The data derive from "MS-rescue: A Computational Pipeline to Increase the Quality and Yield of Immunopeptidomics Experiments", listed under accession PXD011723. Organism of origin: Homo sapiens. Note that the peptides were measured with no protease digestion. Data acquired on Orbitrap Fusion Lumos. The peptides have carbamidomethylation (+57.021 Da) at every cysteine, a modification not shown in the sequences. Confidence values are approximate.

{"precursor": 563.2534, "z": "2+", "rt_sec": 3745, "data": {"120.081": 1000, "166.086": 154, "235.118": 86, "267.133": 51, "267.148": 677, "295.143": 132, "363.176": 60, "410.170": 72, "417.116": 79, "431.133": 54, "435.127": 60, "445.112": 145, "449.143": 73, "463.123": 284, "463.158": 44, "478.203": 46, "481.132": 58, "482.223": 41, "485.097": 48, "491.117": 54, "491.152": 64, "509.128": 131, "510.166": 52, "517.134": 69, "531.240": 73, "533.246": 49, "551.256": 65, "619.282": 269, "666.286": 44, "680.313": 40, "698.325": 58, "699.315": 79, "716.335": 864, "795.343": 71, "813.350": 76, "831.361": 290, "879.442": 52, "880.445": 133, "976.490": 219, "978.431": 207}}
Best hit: FFDPHQSTF
Estimated probability: 99%
PTMs: none; Molecular formula: C54H68N12O15; Calculated monoisotopic mass: 1124.4927 Da; Precursor mass error: -0.4 ppm; Share of listed intensity explained: 69%; Backbone bonds with an ion: 7 of 8; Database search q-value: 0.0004; Protein: Pecanex-like protein 3 (PCNX3, Q9H6A9); Species: Homo sapiens; Measured neutral mass: 1124.492 Da; Order taken from the database: Q6-S7
Ions assigned:
imm(F)	120.081
y1	166.086
internal PH	235.118
y2	267.133
a2	267.148
b2	295.143
internal PHQ	363.176
b3	410.170
internal DPHQ	478.203
y4	482.223
internal PHQST	551.256
y5	619.282
y6-18	698.325
y6-17	699.315
y6	716.335
y7-18	813.350
y7	831.361
y8	978.431